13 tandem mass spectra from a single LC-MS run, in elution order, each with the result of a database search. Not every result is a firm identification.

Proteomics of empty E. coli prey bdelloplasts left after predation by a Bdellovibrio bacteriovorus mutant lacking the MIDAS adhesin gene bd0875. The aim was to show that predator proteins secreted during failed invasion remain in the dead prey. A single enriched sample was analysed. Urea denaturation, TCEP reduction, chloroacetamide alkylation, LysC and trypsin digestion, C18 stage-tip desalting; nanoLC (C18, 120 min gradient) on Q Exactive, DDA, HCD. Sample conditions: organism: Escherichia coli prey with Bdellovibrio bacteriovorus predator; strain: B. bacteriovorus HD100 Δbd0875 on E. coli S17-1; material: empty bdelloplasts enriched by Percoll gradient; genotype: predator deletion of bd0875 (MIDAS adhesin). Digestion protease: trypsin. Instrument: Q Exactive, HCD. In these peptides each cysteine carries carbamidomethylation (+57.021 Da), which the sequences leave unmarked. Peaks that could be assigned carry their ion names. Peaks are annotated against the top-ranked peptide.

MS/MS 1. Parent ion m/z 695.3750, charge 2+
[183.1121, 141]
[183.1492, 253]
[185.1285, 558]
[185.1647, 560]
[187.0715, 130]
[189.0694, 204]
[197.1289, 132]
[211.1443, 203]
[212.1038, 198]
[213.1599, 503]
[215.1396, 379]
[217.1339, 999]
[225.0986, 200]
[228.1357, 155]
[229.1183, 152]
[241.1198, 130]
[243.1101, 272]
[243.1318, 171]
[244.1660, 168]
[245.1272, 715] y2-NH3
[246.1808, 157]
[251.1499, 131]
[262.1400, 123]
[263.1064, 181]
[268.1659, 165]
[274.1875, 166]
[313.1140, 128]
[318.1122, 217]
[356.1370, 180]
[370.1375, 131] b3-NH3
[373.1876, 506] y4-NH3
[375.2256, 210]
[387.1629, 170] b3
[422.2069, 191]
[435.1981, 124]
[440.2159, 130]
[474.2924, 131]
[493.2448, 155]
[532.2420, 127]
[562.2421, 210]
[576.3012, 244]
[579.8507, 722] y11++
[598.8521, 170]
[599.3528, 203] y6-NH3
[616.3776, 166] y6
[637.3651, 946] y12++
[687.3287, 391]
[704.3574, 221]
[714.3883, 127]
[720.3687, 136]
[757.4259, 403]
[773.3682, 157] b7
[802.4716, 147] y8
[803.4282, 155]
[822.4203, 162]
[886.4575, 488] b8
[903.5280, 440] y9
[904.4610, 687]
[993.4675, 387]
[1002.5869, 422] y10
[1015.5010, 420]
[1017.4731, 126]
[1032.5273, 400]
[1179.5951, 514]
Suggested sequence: DDRVTSVLIGASR at M+1 [90%]
Modified residues: none | Molecular formula: C57H101N19O21 | Matched intensity: 29% | Bond coverage: 7 of 12 | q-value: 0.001 | Residues the ladder does not order: S6-V7, I9-R13

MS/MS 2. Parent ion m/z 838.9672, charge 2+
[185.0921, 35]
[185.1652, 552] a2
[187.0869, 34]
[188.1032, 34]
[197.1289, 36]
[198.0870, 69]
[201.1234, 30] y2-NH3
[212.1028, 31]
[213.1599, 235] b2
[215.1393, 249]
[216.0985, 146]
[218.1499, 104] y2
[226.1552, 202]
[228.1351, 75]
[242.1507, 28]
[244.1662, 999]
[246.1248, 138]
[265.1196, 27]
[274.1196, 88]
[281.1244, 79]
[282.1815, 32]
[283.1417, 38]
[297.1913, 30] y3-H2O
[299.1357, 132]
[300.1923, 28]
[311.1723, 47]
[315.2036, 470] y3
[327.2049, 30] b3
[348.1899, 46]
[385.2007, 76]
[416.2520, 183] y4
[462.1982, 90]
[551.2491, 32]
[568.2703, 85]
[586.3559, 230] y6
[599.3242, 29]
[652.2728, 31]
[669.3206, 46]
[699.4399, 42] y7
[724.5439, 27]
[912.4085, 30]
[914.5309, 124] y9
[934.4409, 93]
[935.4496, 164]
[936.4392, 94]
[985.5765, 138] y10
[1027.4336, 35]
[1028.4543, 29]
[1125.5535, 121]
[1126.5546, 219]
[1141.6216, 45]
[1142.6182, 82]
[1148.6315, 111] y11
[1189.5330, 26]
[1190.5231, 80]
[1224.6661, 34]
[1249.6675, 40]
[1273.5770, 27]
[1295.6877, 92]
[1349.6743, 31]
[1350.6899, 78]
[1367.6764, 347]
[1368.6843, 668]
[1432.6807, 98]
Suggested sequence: VINTTYASQIGLTPAK [99%]
Modified residues: none | Molecular formula: C75H125N19O24 | Matched intensity: 30% | Bond coverage: 10 of 15 | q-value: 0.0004 | Residues the ladder does not order: V1-I2, S8-Q9, G11-L12, A15-K16

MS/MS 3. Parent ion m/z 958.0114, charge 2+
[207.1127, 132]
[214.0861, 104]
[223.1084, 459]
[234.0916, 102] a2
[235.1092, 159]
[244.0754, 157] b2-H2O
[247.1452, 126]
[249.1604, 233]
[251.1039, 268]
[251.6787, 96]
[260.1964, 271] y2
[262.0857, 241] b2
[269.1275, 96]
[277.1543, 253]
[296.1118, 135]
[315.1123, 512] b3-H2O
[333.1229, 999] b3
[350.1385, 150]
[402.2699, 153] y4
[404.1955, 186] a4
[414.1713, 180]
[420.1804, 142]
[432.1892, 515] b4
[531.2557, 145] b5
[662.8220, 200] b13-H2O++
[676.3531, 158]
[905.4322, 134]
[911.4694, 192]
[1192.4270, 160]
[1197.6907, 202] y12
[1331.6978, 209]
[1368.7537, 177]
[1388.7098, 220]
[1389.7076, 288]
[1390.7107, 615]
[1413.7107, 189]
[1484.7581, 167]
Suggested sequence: CTAVVADVRDPASVAAAIK at M+1 [90%]
Modified residues: only the fixed ones | Molecular formula: C81H140N24O27S | Matched intensity: 42% | Bond coverage: 7 of 18 | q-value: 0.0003 | Residues the ladder does not order: C1-T2, A6-D7, V8-A15, I18-K19

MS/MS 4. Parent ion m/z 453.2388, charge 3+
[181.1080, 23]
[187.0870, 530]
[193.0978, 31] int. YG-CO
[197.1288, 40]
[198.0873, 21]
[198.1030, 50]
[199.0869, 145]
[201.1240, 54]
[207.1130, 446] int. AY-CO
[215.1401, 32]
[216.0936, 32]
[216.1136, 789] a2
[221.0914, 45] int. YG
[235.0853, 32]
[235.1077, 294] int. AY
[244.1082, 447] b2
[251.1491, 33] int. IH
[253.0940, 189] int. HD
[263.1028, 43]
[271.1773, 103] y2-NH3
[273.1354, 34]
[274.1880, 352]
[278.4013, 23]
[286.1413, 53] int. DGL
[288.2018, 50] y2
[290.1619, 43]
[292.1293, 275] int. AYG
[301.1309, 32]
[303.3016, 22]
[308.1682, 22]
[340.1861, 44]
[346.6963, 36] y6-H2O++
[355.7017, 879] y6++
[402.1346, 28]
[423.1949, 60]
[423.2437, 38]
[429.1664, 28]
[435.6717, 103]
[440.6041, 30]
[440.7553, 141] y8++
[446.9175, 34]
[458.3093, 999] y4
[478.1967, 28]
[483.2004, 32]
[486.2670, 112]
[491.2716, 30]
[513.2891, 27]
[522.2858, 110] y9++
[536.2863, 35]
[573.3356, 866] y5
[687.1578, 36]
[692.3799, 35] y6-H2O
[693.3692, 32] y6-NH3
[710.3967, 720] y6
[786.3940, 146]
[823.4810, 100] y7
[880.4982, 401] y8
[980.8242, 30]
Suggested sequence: GWAYGIHDGLLR [99%]
Modified residues: none | Molecular formula: C63H92N18O16 | Matched intensity: 75% | Bond coverage: 8 of 11 | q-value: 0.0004 | Residues the ladder does not order: G1-W2, G9-L10, L11-R12

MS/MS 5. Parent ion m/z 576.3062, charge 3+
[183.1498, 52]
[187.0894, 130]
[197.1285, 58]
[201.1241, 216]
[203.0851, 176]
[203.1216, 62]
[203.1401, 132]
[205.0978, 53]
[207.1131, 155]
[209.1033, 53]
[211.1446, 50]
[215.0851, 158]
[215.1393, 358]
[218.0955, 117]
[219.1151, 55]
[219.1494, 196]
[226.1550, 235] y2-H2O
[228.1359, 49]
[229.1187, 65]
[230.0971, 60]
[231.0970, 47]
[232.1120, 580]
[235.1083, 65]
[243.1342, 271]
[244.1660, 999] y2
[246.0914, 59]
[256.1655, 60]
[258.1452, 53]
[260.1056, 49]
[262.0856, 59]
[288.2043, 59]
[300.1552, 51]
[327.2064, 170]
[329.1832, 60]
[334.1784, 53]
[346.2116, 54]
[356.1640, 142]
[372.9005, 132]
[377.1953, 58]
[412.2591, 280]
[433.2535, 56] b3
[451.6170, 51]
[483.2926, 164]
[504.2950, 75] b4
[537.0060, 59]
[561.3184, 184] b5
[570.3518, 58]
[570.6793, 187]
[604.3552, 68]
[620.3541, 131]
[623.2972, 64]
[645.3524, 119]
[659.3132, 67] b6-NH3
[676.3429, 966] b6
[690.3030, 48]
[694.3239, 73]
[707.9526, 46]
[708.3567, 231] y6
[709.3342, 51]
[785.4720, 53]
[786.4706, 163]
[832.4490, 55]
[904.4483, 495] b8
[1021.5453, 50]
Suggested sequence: RYLAGDIDITESFPK at M+2 [90%]
Modified residues: none | Molecular formula: C78H121N19O25 | Matched intensity: 36% | Bond coverage: 7 of 14 | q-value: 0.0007 | Residues the ladder does not order: R1-L3, I7-D8, T10-F13, P14-K15

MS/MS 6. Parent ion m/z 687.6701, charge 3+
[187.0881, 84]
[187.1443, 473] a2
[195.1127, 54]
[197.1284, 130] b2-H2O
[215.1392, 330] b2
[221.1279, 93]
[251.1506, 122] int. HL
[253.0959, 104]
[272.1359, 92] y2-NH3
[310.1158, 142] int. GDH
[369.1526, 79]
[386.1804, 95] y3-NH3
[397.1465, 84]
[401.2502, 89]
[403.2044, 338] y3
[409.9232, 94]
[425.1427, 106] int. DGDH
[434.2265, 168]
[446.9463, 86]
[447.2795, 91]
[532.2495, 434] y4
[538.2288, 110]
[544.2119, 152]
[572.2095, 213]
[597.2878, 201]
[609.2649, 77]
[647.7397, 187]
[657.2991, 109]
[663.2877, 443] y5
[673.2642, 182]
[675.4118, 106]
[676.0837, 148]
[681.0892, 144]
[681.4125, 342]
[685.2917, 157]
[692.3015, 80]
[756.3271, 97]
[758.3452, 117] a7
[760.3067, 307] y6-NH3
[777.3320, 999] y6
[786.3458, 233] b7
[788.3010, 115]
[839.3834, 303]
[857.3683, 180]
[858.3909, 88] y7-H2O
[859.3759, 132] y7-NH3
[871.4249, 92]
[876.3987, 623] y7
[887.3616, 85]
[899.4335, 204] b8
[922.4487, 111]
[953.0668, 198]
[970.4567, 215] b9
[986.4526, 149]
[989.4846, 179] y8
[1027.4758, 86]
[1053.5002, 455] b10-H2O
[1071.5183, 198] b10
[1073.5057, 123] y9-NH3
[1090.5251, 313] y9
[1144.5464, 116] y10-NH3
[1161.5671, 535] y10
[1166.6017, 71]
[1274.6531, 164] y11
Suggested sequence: LTFDGDHLATIVNMENNR at M+1 [99%]
Modified residues: none | Molecular formula: C87H138N26O30S | Matched intensity: 62% | Bond coverage: 10 of 17 | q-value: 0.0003 | Residues the ladder does not order: L1-T2, F3-H7, N16-R18

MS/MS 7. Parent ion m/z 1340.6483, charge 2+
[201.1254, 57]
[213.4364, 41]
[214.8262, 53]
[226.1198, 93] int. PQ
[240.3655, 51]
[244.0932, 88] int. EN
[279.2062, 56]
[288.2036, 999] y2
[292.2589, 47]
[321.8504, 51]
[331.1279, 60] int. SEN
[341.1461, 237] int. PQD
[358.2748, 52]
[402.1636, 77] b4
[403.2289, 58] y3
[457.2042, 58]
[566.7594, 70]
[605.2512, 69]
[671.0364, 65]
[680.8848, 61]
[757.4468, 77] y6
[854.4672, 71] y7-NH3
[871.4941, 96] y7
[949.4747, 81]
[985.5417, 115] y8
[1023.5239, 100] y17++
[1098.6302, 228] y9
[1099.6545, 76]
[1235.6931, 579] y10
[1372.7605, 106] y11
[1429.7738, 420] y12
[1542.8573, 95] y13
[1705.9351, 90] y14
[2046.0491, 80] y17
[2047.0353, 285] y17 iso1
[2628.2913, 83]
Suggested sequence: ASENMTPQDYIGHHLNNLQLDLR at M+1 [70%] or ASENMTPQ[Deamidated]DYIGHHLNNLQLDLR [25%]
The 1 Da shift has two readings: isotope or deamidation.

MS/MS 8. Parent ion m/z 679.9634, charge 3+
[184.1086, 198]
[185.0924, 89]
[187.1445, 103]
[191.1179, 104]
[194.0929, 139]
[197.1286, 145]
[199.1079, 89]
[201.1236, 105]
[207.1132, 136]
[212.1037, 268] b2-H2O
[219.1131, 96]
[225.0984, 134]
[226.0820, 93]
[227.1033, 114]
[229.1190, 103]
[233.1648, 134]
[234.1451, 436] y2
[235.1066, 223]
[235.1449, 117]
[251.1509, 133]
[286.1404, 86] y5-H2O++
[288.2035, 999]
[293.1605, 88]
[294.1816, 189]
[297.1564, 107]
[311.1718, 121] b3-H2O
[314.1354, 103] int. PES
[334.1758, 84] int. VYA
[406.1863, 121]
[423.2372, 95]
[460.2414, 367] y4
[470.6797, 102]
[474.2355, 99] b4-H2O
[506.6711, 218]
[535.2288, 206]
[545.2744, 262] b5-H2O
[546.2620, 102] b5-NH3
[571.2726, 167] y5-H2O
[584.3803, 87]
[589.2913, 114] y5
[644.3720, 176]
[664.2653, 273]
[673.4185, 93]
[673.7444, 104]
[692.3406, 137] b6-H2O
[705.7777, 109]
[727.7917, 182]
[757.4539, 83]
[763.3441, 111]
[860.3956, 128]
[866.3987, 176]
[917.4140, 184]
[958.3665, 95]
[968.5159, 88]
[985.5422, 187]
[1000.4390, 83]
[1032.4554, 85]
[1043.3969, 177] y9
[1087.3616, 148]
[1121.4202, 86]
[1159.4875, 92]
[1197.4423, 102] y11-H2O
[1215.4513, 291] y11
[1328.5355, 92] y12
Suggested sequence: QTVYAFLGDGEMDEPESK plus a sodium ion in place of a proton (+21.982 Da), site not determined [40%]

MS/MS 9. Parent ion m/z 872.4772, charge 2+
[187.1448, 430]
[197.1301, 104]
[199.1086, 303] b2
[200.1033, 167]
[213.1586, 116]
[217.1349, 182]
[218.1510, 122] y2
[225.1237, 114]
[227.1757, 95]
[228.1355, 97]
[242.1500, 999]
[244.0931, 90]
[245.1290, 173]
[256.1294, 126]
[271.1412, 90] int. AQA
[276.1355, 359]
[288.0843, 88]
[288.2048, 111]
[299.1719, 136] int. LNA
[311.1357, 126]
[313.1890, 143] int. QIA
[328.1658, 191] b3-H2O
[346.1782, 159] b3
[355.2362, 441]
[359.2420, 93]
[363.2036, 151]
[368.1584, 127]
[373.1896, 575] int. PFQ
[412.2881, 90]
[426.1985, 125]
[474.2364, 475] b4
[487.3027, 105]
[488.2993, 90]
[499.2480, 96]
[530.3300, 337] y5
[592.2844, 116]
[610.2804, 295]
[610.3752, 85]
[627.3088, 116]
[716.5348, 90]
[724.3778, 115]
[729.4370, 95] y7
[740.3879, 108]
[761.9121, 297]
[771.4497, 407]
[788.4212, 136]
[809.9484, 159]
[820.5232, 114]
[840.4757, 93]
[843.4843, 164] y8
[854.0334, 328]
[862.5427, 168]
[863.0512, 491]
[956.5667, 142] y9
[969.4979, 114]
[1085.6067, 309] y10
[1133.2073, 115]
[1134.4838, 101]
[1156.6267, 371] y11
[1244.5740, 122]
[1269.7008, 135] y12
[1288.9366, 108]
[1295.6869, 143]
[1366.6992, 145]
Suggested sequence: TPFQIAELNAQAQLAK at M+1 [99%]
Modified residues: none | Molecular formula: C78H127N21O24 | Matched intensity: 30% | Bond coverage: 10 of 15 | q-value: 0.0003 | Residues the ladder does not order: T1-P2, A10-Q11, A12-L14, A15-K16

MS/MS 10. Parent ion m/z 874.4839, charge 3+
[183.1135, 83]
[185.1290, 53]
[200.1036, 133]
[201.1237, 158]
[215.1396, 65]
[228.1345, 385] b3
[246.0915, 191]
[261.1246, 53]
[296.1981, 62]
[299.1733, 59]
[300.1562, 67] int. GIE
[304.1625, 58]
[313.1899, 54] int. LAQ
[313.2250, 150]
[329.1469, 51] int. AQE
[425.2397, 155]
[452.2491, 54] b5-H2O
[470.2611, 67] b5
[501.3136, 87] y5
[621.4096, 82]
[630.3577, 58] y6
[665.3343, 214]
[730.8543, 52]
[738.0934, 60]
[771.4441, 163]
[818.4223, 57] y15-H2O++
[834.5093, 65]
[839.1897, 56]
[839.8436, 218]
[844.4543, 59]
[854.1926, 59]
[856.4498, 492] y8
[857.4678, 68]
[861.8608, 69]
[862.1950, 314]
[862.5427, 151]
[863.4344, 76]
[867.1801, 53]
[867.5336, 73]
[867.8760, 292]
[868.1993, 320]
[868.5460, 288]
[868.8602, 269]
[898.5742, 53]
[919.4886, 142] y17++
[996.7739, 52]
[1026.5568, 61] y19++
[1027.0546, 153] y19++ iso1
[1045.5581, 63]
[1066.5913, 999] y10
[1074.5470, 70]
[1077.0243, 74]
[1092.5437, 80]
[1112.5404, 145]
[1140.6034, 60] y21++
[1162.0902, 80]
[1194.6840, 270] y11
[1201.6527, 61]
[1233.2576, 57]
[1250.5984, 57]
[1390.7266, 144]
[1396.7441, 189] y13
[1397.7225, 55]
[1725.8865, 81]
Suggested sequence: AVGIEVTLLAQESDKPLPEEAALAR at M+1 [90%]
Modified residues: none | Molecular formula: C115H194N30O39 | Matched intensity: 38% | Bond coverage: 11 of 24 | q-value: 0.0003 | Residues the ladder does not order: A1-G3, T7-L8, L9-E12, S13-D14, P16-L17, P18-E19, A21-R25

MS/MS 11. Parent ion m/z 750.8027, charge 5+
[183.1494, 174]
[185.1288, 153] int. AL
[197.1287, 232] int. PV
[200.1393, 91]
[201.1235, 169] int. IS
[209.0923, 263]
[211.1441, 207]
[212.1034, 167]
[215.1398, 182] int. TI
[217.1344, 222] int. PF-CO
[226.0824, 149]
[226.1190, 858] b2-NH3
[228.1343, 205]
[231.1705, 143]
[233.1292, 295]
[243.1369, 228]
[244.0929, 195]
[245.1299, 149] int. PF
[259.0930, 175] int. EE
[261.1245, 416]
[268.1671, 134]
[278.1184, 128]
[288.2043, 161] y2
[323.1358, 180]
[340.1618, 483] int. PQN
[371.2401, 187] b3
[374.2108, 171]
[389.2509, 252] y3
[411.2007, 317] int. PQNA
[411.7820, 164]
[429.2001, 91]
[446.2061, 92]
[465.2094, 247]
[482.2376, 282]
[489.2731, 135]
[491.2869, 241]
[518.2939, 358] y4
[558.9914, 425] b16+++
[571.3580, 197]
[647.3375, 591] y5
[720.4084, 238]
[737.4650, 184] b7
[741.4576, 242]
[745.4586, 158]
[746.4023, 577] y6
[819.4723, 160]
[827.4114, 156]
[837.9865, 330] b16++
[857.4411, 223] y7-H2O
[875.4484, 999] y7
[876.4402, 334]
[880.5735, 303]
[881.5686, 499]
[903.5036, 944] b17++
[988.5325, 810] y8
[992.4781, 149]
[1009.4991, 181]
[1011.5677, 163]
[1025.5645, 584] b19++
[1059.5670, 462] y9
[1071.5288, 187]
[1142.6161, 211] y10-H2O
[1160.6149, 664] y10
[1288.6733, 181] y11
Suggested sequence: NKKPVVALESTIISHGMPFPQNAQTAIEVEETIR at M+2 [85%]
Modified residues: none | Molecular formula: C165H271N45O52S | Matched intensity: 60% | Bond coverage: 15 of 33 | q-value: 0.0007 | Residues the ladder does not order: N1-K3, P4-A7, L8-G16, P18-F19, P20-A23, I33-R34

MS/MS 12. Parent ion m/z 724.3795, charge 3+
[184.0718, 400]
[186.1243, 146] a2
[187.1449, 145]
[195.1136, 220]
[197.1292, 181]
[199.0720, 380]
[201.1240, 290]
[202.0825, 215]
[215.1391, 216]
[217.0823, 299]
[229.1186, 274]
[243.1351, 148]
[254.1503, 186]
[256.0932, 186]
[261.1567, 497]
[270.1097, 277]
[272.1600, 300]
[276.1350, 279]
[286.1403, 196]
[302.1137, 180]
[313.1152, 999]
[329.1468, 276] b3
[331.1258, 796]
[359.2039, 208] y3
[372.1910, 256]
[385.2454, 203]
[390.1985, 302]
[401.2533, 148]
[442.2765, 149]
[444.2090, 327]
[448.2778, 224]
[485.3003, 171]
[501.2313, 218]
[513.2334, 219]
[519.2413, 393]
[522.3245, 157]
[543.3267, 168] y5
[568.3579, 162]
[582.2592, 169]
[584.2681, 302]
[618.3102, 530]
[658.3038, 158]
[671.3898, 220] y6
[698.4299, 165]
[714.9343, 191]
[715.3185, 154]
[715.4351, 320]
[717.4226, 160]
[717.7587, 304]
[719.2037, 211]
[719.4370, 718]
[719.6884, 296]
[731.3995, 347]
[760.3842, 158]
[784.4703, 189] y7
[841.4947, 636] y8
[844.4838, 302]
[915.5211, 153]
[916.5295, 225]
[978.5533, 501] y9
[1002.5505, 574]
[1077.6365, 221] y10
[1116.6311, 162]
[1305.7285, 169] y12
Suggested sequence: [Carbamyl]-GLDASIEHDIVHGLQALPSR [30%]

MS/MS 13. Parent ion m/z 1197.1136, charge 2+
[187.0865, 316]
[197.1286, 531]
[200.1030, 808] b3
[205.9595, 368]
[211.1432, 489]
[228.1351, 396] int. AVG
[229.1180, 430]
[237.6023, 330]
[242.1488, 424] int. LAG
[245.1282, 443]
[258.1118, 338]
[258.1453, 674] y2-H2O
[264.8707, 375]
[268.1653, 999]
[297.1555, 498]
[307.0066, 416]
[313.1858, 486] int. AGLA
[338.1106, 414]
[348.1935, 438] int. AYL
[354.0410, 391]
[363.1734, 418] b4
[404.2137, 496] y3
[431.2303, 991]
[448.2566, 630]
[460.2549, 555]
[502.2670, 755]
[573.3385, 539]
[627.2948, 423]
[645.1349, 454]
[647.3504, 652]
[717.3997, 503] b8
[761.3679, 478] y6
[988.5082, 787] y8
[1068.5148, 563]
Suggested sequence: GAAYLAGLAVGFWQNLDELQEK [60%]